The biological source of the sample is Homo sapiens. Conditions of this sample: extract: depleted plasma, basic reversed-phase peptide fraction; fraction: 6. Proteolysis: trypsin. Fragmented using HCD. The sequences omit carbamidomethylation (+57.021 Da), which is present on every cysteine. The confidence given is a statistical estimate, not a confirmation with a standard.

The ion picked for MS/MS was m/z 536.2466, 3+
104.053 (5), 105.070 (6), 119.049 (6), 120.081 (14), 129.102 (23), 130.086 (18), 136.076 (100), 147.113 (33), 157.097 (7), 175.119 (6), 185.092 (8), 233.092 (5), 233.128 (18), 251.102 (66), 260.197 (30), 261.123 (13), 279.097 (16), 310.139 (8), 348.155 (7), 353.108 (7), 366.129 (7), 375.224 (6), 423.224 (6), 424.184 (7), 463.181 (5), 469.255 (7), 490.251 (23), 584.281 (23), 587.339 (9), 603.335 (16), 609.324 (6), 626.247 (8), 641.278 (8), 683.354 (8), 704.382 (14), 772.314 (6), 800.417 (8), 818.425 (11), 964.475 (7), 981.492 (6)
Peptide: N(deam)YSPYYNTIDDLK [0.99]
Modified residues: deamidation on N1 | Precursor error: -1.2 ppm | Measured neutral mass: 1605.718 Da
Identified fragments: 129.102 y(1)-H2O, 130.086 y(1)-NH3, 136.076 immonium Y, 147.113 y(1), 157.097 SP-CO internal, 185.092 SP internal, 233.128 PY-CO internal, 251.102 a(2), 260.197 y(2), 261.123 PY internal, 279.097 b(2), 348.155 YSP internal, 366.129 b(3), 375.224 y(3), 424.184 PYY internal, 463.181 b(4), 490.251 y(4), 603.335 y(5), 626.247 b(5), 704.382 y(6), 800.417 y(7)-H2O, 818.425 y(7), 981.492 y(8)